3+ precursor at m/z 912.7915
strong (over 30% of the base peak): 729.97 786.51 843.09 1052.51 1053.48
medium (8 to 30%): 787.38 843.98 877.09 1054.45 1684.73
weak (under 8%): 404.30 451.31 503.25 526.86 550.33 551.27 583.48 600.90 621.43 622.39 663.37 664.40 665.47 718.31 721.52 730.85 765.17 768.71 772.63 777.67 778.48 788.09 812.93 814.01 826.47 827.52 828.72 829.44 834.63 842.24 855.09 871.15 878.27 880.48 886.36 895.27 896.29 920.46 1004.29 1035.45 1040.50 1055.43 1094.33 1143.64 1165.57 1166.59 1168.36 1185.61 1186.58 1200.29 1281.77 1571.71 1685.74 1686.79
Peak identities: 550.33 y4, 663.37 y5, 826.47 y6, 1052.51 y8, 526.86 y8++, 1165.57 y9, 404.30 b1, 664.40 b3, 1040.50 b6, 729.97 b9++, 1571.71 b10, 786.51 b10++, 1684.73 b11, 843.09 b11++, 1281.77 b18++, 1053.48 y8 isotope, 1166.59 y9 isotope, 1685.74 b11 isotope
What it could be:
- (tmtpro)-VFIM(ox)DNC(cam)EELIPEYLN(deam)FIR: 95%
Modifications: a TMTpro tag on the N-terminus, oxidation on M4, carbamidomethylation on C7 and deamidation on N16
Elemental formula: C118[13C]7H191N25[15N]2O37S2
Calculated monoisotopic mass: 2735.3511 Da
Precursor mass error: +0.6 ppm
Matched intensity: 72%
Cleavages seen: 10 of 18
Protein match: Heat shock protein HSP 90-alpha (HSP90AA1, P07900)
Position in protein: 368-386
Protein's organism: Homo sapiens

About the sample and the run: The sample was obtained from Homo sapiens. Sample details: material: retina (macular punch inferior to fovea); mixed in multiplex: post-mortem interval 12 h and 18 h, 7 donors; fraction: high pH fraction 24% acetonitrile. Protease used: trypsin. Acquired on Orbitrap Eclipse with CID. The fragment scans are low resolution (about ±0.5 m/z).